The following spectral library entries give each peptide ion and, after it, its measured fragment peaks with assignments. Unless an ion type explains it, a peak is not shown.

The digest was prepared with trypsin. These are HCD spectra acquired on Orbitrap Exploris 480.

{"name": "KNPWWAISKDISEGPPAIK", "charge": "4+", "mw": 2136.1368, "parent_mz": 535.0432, "masses": [102.055, 129.102, 130.084, 147.113, 157.133, 159.091, 169.097, 173.129, 185.127, 201.123, 216.134, 226.118, 243.146, 260.197, 263.173, 284.138, 356.680, 398.180, 428.286, 444.246, 509.250, 525.338, 577.823, 582.361, 613.817, 621.338, 654.334, 677.882, 695.329, 704.393, 704.889, 711.404, 712.358, 713.398, 783.391, 798.433, 806.446, 896.472, 911.515, 1026.545], "heights": [32, 100, 12, 26, 22, 80, 10, 10, 11, 15, 24, 13, 12, 13, 29, 17, 18, 9, 46, 15, 17, 44, 21, 71, 16, 65, 24, 56, 10, 9, 13, 26, 36, 75, 31, 42, 10, 14, 16, 36], "annotation": ["E immonium", "y1-H2O+", "y1-NH3+", "y1+", "internal AI-CO", "W immonium", "internal PA", "internal IS-CO", "internal AI", "internal IS", "internal SK", "b2-NH3+", "b2+", "y2+", "y5++", "internal PW", "b5++", "internal NPW", "y4+", "internal ISKD", "b4-NH3+", "y5+", "y11++", "y6+", "b10++", "y12++", "internal PWWAI", "y13++", "b5-NH3+", "y14-H2O++", "y14-NH3++", "y7+", "b5+", "y14++", "b6+", "y8+", "y15++", "b7+", "y9+", "y10+"]}
Match confidence: 99%

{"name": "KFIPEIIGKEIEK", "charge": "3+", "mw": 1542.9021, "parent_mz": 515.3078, "masses": [102.055, 120.081, 129.102, 130.086, 147.113, 258.142, 509.636, 578.335, 615.360, 634.887, 703.398, 816.486], "heights": [26, 46, 100, 12, 19, 7, 15, 27, 13, 7, 23, 12], "annotation": ["E immonium", "F immonium", "y1-H2O+", "y1-NH3+", "y1+", "y2-H2O+", "prec-NH3+++", "b10++", "b5+", "b11++", "y6+", "y7+"]}
Match confidence: 99%